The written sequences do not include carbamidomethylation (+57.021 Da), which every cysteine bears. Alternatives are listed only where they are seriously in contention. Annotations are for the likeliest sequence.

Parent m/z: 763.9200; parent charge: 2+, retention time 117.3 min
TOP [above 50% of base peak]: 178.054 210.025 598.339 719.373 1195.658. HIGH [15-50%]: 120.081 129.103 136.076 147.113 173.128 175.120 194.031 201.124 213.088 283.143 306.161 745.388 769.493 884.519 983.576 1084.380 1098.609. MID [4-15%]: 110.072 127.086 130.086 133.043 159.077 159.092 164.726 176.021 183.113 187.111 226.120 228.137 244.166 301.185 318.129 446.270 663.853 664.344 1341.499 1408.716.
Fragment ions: nothing assigned
Top candidate: no reliable match

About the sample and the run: The sample was taken from Homo sapiens. Conditions of this sample: material: saphenous vein tissue; clinical group: varicose vein; extract: 4 M guanidine hydrochloride extract. Protease: trypsin. Fragmentation = HCD.